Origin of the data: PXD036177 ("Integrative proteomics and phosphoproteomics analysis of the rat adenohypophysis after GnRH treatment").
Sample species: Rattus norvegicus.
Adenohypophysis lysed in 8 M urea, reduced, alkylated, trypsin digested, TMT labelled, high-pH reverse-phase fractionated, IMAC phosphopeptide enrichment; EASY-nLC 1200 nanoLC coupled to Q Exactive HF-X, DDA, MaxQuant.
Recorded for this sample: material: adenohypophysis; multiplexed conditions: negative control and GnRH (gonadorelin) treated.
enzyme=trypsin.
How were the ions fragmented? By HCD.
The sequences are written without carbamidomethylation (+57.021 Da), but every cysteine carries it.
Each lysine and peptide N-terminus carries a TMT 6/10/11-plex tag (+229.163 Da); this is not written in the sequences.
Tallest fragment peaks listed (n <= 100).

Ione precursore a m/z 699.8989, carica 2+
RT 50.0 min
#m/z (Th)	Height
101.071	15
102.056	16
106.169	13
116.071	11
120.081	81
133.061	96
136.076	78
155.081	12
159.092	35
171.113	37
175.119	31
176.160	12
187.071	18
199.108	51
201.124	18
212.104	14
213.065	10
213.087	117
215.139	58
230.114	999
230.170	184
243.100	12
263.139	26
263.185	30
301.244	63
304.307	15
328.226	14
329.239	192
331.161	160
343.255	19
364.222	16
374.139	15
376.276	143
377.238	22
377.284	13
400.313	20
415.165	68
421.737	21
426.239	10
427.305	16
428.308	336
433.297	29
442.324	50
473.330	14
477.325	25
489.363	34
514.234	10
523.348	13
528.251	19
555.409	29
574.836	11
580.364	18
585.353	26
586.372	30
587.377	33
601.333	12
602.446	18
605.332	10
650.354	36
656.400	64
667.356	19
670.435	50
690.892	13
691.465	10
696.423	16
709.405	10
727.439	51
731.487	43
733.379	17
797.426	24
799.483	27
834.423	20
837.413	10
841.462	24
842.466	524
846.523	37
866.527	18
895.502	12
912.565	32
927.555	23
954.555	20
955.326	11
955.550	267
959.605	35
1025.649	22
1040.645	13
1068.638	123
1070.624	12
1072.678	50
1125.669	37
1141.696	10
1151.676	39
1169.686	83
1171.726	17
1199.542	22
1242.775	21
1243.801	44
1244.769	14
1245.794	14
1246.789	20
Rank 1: VVPMADIITPN
Confidence: 99%
Modified residues: only the fixed ones
Calculated mass: 1397.7791 Da
Matched intensity: 67%
Bond coverage: 9 of 10
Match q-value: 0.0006
Peptide ends: one end was not made by the enzyme
Stretches of unproven order: P3-M4
Peak labels: {"133.061": "y1+", "171.113": "internal-TP-CO", "187.071": "internal-AD", "199.108": "internal-TP", "212.104": "y2-H2O+", "213.087": "y2-NH3+", "215.139": "internal-IT", "230.114": "y2+", "230.170": "intact tag", "301.244": "a1+", "328.226": "internal-IIT", "329.239": "b1+", "331.161": "y3+", "400.313": "a2+", "415.165": "internal-PMAD", "426.239": "y4-H2O+", "428.308": "b2+", "528.251": "internal-PMADI", "656.400": "b4+", "690.892": "parent-H2O++", "727.439": "b5+", "842.466": "b6+", "927.555": "a7+", "955.550": "b7+", "1040.645": "a8+", "1068.638": "b8+", "1151.676": "b9-H2O+", "1169.686": "b9+"}